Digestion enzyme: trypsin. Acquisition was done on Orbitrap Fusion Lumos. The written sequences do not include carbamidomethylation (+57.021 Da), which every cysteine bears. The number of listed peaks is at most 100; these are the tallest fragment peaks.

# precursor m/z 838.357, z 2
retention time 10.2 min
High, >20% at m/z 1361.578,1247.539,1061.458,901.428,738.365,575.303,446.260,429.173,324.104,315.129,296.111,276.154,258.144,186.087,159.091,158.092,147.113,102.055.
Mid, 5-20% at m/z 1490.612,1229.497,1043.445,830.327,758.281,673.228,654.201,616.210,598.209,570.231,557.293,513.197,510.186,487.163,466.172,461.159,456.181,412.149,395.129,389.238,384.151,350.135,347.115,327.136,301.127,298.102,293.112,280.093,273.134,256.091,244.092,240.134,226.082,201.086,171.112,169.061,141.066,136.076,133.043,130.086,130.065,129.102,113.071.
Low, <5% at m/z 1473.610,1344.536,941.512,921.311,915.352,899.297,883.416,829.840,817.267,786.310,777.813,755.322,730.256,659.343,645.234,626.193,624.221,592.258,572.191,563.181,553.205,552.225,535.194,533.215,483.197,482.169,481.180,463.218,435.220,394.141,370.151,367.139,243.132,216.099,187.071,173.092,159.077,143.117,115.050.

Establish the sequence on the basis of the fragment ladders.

The precursor appears at m/z 838.357 with charge 2+; its neutral mass is 1674.699 Da.

y fragments, read from the C-terminus, starting with one water and one proton (19.018):
y1 147.113: +128.095 = K
y2 276.154: +129.041 = E
y3 389.238: +113.084 = L/I
y4 446.260: +57.022 = G
y5 575.303: +129.043 = E
y6 738.365: +163.062 = Y
y7 901.428: +163.063 = Y
y8 1061.458: +160.030 = C(+57.02)
y9 1247.539: +186.081 = W
y10 1361.578: +114.039 = N
y11 1490.612: +129.034 = E
Spacing between the final y ion and MH+: 185.09 = possibly A + N, or G + Q

We read the b series from the N-terminus, starting from a proton (1.007):
b2 186.087: +185.080 = possibly A + N, or G + Q
b3 315.129: +129.042 = E
b4 429.173: +114.044 = N

Partial sequence: [gap 185.080]ENWCYYEGLEK. L is written for L/I.

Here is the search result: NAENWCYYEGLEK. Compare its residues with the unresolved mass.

NA accounts for the 185.080 gap (calc. 185.080).
Calculated mass 1674.698 Da; observed 1674.699 Da.

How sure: 0.99
Fragment assignments:
- imm. E, 102.055
- y1-H2O, 129.102
- y1-NH3, 130.086
- imm. C(cam), 133.043
- imm. Y, 136.076
- internal-GL-CO, 143.117
- y1, 147.113
- a2, 158.092
- internal-EG-CO, 159.077
- imm. W, 159.091
- b2-NH3, 169.061
- internal-GL, 171.112
- internal-AE-CO, 173.092
- b2, 186.087
- internal-EG, 187.071
- internal-AE, 201.086
- internal-EN-CO, 216.099
- internal-EN-H2O, 226.082
- internal-LE, 243.132
- internal-EN, 244.092
- y2-H2O, 258.144
- internal-NW-CO, 273.134
- y2, 276.154
- internal-YE, 293.112
- b3-NH3, 298.102
- internal-NW, 301.127
- b3, 315.129
- internal-YY, 327.136
- internal-WC, 347.115
- internal-YEG, 350.135
- y3, 389.238
- b4-NH3, 412.149
- b4, 429.173
- y4, 446.260
- internal-NWC, 461.159
- internal-YEGL, 463.218
- internal-CYY, 487.163
- internal-YYEG, 513.197
- y5-H2O, 557.293
- y5, 575.303
- internal-CYYE, 616.210
- internal-NWCY, 624.221
- y6, 738.365
- parent-NH3 2+, 829.840
- y7-H2O, 883.416
- y7, 901.428
- b7-NH3, 921.311
- y8-H2O, 1043.445
- y8, 1061.458
- y9, 1247.539
- y10, 1361.578
- y11, 1490.612